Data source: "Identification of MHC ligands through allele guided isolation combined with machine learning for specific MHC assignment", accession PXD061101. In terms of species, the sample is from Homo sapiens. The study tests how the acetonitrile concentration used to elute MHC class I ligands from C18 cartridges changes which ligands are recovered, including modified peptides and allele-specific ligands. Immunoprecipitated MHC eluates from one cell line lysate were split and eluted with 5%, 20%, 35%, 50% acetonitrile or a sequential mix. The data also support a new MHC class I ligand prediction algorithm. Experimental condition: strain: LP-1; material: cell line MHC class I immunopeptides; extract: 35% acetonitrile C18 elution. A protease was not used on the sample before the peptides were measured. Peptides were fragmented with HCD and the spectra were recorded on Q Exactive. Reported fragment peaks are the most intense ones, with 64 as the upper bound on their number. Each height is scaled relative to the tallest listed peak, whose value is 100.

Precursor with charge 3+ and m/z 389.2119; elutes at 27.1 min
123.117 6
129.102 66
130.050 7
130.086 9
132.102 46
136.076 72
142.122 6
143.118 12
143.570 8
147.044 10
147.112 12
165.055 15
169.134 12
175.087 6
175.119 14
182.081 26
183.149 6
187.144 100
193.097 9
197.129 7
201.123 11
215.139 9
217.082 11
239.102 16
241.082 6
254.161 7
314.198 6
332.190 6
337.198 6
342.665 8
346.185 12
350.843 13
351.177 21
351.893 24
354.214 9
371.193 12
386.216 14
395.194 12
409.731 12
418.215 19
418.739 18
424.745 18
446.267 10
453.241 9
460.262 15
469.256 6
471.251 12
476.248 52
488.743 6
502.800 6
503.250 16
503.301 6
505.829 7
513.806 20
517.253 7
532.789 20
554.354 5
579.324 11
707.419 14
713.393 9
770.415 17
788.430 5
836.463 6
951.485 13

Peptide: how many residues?
10 residues in total.

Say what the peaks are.
y1 +Y (182.08), y2 +G (239.10), y5 +RLA (579.32), y6 +K (707.42), y6++ (354.21), y7 +E (836.46), y7++ (418.74), y8 +D (951.49), y8++ (476.25), y9++ +I (532.79), b2 +TI (215.14), y7-H2O++ (409.73), b2-H2O (197.13), a2 (187.14), immonium Y (136.08)

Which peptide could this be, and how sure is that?
TIDEKRLAGY (99%)

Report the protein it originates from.
Integrator complex subunit 8 (INTS8, Q75QN2), residues 296 to 305.